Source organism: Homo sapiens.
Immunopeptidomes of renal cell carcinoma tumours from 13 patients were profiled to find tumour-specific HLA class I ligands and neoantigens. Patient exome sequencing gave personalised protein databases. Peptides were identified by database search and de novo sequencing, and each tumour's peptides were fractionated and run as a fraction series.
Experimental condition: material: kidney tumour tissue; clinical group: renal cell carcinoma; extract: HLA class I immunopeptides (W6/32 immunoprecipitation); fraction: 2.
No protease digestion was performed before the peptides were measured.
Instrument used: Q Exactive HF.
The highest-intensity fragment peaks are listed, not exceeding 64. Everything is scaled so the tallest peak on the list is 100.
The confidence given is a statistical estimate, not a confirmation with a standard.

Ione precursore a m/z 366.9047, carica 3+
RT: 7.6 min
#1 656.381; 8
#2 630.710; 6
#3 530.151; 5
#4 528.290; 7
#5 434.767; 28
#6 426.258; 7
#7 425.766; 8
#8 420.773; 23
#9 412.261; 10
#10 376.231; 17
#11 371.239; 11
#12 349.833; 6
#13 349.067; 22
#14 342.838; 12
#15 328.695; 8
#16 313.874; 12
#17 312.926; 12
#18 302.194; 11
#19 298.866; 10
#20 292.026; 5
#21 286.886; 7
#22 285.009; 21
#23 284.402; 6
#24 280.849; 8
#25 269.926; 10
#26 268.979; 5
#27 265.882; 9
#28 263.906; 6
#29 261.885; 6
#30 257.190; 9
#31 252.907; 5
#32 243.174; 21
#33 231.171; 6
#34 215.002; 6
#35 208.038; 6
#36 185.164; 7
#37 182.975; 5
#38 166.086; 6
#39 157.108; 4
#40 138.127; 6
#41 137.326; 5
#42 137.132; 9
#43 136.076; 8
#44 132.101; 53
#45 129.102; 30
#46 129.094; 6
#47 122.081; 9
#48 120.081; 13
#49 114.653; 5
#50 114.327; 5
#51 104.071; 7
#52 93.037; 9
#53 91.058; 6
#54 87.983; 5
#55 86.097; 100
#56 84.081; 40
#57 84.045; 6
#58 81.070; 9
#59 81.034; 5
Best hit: RQKDKLVVL (good, 95%)
Elemental formula: C49H91N15O13
Theoretical neutral mass: 1097.6921 Da
Mass error: +0.2 ppm
Intensity explained: 40%
Backbone bonds with an ion: 4 of 8
Stretches of unproven order: R1-D4, L6-V7
Fragment assignments:
* 86.097 = imm L/I
* 132.101 = y1+
* 84.081 = imm K-NH3
* 434.767 = b7++
* 376.231 = b6-H2O++
* 656.381 = b5+
* 328.695 = b5++
* 425.766 = b7-H2O++
* 528.290 = b4+
* 426.258 = b7-NH3++
* 84.045 = imm Q-NH3
* 231.171 = y2+